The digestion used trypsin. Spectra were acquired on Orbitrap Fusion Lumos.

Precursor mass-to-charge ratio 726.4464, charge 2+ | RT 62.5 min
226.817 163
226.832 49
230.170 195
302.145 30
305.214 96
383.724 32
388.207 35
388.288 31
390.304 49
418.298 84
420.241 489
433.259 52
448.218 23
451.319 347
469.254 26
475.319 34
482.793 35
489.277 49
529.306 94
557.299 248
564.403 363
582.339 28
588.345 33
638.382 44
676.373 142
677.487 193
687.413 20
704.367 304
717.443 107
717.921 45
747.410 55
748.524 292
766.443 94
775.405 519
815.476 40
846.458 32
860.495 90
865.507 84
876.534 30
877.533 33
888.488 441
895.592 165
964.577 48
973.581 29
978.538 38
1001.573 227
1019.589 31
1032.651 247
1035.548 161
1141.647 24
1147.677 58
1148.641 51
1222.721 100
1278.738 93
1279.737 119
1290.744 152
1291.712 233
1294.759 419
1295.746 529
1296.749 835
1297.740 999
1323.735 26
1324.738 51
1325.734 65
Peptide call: (tmtpro)-DHFAILK(tmtpro) (prob. 99%)
Mods: a TMTpro tag on the N-terminus and a TMTpro tag on K7
Formula: C56[13C]14H112N12[15N]4O16
Monoisotopic mass: 1450.8793 Da
Precursor mass error: -0.7 ppm
Bond coverage: 6 of 6
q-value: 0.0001
Order taken from the database: none
Assigned peaks:
y1 451.32
y2 564.40
y3 677.49
y4 748.52
y5 895.59
y6 1032.65
b1 420.24
b2 557.30
b3 704.37
b4 775.41
b4^2+ 388.21
b5 888.49
b6 1001.57
a2 529.31
a3 676.37
a4 747.41
a5 860.50
a6 973.58
precursor-18^2+ 717.44
internal HFAI 469.25
cleaved tag 305.21
Further peaks fit a co-eluting peptide: (tmtpro)-LGYQVVAVSGR [z=2] - b2 475.32, y5 489.28, y6 588.35, b3 638.38, y7 687.41, b4 766.44, y8 815.48, b5 865.51, b6 964.58, y9 978.54, b10 1278.74